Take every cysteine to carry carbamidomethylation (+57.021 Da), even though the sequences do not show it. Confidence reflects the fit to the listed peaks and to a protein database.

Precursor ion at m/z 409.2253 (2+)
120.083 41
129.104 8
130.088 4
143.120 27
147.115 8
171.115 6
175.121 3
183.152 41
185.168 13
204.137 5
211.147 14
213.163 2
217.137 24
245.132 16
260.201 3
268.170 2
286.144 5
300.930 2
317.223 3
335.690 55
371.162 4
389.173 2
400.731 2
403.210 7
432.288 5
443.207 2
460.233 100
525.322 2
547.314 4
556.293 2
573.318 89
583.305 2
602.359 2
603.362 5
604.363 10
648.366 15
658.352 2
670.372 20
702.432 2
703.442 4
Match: FPLGGNGR
Certainty: very high
Other contenders: -
Mods: none | Theoretical neutral mass: 816.4242 Da | Explained intensity: 80% | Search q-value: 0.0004
Ion assignments: 120.083: imm. F | 143.120: internal LG-CO | 171.115: internal LG | 175.121: y1 | 183.152: internal PL-CO | 211.147: internal PL | 217.137: a2 | 245.132: b2 | 268.170: internal PLG | 335.690: y7^2 | 403.210: y4 | 443.207: y5-NH3 | 460.233: y5 | 556.293: y6-NH3 | 573.318: y6 | 670.372: y7

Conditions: Recorded for this sample: material: bacterial cells; medium: meat simulation medium; time: exponential growth phase. The proteins underwent trypsin digestion. Recorded with HCD fragmentation (instrument: Q Exactive HF-X).